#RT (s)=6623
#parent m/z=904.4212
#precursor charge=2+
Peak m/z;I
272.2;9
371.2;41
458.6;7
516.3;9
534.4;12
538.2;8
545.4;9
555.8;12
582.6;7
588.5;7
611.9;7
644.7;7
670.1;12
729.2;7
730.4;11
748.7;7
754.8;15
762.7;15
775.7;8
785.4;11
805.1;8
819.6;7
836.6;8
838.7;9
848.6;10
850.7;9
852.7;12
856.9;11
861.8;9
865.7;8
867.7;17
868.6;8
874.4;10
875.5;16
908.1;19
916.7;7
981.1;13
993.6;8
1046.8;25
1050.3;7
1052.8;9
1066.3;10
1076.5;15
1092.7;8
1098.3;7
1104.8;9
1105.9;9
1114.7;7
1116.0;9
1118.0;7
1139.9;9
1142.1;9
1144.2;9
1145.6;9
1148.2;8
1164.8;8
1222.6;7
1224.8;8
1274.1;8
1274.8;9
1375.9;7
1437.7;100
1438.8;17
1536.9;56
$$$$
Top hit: [+42.0106]-MQNEVGDMVDLYVPR
Estimated confidence: confident
Elemental formula: C77H122N20O26S2 | Calculated mass: 1806.8281 Da | Precursor mass error: -0.1 ppm | Share of listed intensity explained: 41% | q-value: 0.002
Assigned peaks: y2 +PR (272.2), y3 +V (371.2), y4 +Y (534.4), y6 +DL (762.7), y7 +V (861.8), y10 +GDM (1164.8), b4 (545.4), b5 +V (644.7), b9 (1046.8), b11 +DL (1274.8), b12 +Y (1437.7), b13 +V (1536.9), y12-NH3 (1375.9), b12+i (1438.8)

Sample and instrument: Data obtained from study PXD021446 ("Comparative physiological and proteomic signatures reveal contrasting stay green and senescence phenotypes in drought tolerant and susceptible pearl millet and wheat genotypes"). Organisms in this study: Triticum aestivum and [Pennisetum] glaucum subsp. monodii. Protease: trypsin. These are CID spectra acquired on LTQ Orbitrap Elite. Fragments were measured at unit resolution, so match them within 0.5 m/z.